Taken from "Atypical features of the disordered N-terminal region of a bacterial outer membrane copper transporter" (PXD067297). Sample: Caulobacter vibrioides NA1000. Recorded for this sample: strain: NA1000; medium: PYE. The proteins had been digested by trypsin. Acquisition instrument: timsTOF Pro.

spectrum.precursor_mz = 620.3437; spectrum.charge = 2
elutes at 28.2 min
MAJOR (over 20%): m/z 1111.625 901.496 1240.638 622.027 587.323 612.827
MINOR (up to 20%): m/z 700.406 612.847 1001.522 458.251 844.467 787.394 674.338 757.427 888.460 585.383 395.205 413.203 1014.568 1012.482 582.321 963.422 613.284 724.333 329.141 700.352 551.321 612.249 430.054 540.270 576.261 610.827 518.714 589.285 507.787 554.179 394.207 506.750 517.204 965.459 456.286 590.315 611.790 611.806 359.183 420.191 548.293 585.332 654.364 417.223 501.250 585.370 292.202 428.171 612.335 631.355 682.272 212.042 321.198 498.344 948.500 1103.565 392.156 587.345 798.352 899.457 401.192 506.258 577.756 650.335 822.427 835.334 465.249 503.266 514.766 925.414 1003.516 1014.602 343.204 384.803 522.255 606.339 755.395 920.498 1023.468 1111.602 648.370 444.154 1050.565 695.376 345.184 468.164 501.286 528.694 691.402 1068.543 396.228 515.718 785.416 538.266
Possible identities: {"GAPIGSGLGIQNR": "confident, 99%"}
Modified residues: none | Formula: C52H90N18O17 | Calculated mass: 1238.6731 Da | Organism: Caulobacter vibrioides | Precursor neutral mass: 1238.673 Da | Stretches of unproven order: G1-A2, G9-I10, Q11-R13
Marked peaks: 321.198 is b4-H2O+ | 396.228 is b5+ | 417.223 is y3+ | 465.249 is b6-H2O+ | 507.787 is y10++ | 540.270 is b7+ | 587.323 is y5+ | 700.406 is y6+ | 757.427 is y7+ | 844.467 is y8+ | 901.496 is y9+ | 1014.568 is y10+ | 1111.625 is y11+